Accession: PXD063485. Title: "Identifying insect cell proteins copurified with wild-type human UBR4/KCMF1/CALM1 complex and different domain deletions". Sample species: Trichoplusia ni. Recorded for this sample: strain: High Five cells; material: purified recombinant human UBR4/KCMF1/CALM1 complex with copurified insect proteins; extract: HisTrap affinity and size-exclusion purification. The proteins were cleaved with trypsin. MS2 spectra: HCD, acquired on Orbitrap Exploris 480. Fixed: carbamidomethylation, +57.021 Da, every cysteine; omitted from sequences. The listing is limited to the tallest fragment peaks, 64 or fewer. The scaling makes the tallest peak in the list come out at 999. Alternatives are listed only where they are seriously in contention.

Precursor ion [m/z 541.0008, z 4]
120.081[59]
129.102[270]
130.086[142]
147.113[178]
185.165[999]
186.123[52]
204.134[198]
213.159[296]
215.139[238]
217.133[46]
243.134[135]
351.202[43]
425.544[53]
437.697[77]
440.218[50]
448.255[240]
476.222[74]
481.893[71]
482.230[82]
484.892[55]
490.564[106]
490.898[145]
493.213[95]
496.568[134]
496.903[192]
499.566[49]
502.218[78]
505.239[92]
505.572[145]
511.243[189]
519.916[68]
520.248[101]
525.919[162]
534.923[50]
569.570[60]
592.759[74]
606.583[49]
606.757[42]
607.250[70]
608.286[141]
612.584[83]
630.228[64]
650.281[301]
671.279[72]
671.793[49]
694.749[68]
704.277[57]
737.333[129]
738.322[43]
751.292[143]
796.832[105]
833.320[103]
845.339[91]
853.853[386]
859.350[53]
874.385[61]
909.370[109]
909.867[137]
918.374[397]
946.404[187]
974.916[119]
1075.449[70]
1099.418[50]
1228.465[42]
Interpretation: IVLENSCRADEHECPFGK
Conf.: confident, 99%
Mods: only the fixed ones; Elemental formula: C90H141N27O31S2; Monoisotopic mass: 2159.9728 Da; Precursor error: +0.6 ppm; Bond coverage: 12 of 17; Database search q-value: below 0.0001; Source protein: Engulfment and cell motility protein 1 (LOC113497273, A0A7E5VW33); Protein positions: 412-429; Neutral mass: 2159.974 Da
Ions assigned:
120.081[59] immonium F
129.102[270] y1-H2O
130.086[142] y1-NH3
147.113[178] y1
185.165[999] a2
186.123[52] y2-H2O
204.134[198] y2
213.159[296] b2
215.139[238] int. LE-CO
217.133[46] n/a
243.134[135] int. LE
351.202[43] y3
425.544[53] n/a
437.697[77] y7++
440.218[50] n/a
448.255[240] y4
476.222[74] n/a
481.893[71] n/a
482.230[82] n/a
484.892[55] n/a
490.564[106] n/a
490.898[145] n/a
493.213[95] y8-H2O++
496.568[134] n/a
496.903[192] n/a
499.566[49] n/a
502.218[78] y8++
505.239[92] n/a
505.572[145] n/a
511.243[189] n/a
519.916[68] n/a
520.248[101] n/a
525.919[162] n/a
534.923[50] n/a
569.570[60] y14+++
592.759[74] n/a
606.583[49] n/a
606.757[42] n/a
607.250[70] n/a
608.286[141] y5
612.584[83] y15+++
630.228[64] n/a
650.281[301] y16+++
671.279[72] n/a
671.793[49] n/a
694.749[68] n/a
704.277[57] n/a
737.333[129] y6
738.322[43] n/a
751.292[143] n/a
796.832[105] y13++
833.320[103] n/a
845.339[91] y14-NH3++
853.853[386] y14++
859.350[53] n/a
874.385[61] y7
909.370[109] y15-H2O++
909.867[137] y15-NH3++
918.374[397] y15++
946.404[187] n/a
974.916[119] y16++
1075.449[70] n/a
1099.418[50] n/a
1228.465[42] n/a